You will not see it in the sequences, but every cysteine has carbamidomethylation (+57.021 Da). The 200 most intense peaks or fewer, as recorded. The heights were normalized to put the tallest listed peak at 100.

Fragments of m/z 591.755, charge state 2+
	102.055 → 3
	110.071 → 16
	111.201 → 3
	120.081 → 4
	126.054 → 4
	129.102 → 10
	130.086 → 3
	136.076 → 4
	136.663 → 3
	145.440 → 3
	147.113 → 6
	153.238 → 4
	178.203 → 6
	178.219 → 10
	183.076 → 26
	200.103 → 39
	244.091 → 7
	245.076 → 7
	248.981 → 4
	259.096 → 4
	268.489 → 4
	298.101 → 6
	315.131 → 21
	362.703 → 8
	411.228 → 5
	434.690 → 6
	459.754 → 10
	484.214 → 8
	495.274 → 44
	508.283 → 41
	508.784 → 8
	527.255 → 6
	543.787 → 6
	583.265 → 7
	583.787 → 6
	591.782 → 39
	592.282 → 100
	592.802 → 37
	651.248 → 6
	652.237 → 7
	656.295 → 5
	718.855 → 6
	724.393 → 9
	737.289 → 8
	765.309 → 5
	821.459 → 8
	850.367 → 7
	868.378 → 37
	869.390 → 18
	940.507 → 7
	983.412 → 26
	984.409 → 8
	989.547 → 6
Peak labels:
200.103: b2
868.378: y8
183.076: b2-NH3
983.412: y9
315.131: b3
869.390: y8 iso1
110.071: H immonium
984.409: y9 iso1
245.076: internal DE
850.367: y8-H2O
244.091: internal QD
298.101: b3-NH3
527.255: y5
434.690: y8²⁺
656.295: y6
102.055: E immonium
Possible peptides: {"AQDPDEGHNSI": 0.90}
Modified residues: none
Formula: C47H71N15O21
Calculated monoisotopic mass: 1181.4949 Da
Cleavages seen: 4 of 10
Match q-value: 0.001
Measured neutral mass: 1181.495 Da
Residues the ladder does not order: A1-Q2, P4-D5, G7-I11

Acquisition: Recorded for this sample: run type: standard; material: synthetic tryptic peptide pool. Recorded with HCD fragmentation (instrument: Orbitrap Fusion ETD). The peptides are synthetic standards.